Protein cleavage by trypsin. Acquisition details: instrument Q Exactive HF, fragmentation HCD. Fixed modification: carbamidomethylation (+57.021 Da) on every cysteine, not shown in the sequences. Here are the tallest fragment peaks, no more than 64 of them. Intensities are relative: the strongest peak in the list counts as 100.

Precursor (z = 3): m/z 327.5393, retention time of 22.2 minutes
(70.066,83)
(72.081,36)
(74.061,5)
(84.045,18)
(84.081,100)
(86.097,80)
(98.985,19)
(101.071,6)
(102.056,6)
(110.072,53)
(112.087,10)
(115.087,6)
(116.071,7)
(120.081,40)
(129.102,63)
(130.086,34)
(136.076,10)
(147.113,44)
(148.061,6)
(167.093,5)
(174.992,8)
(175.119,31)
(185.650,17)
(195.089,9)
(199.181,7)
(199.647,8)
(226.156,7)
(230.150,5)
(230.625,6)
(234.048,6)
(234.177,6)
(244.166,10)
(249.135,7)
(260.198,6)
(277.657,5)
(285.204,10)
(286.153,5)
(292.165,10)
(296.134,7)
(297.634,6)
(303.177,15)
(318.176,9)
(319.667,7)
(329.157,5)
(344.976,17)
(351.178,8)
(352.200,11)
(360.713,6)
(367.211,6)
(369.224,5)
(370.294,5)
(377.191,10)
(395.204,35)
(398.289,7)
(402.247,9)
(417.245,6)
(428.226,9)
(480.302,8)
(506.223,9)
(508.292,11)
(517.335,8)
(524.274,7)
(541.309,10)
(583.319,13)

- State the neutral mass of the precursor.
  Computed: 979.596 Da. Method: (m/z − 1.00728) × 3.

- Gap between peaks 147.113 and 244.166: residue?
  Observed 97.053, residue mass 97.053, matched to proline (P).

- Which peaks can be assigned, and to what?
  {"y1 +K": 147.113, "y1++": 74.061, "y2 +P": 244.166, "y5 +PQN": 583.319, "y5++": 292.165, "b2 +RK": 285.204, "b3 +L": 398.289, "b3++": 199.647, "b6++ +PQN": 369.224, "y1-H2O": 129.102, "y1-NH3": 130.086, "y2-H2O": 226.156, "b6-NH3++": 360.713, "a3": 370.294, "P immonium": 70.066, "Q-NH3 immonium": 84.045, "K-NH3 immonium": 84.081, "L/I immonium": 86.097, "Q immonium": 101.071, "R-NH3 immonium": 112.087}

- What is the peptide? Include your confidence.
  RKLPQNPK
Certainty: probable
Also possible: -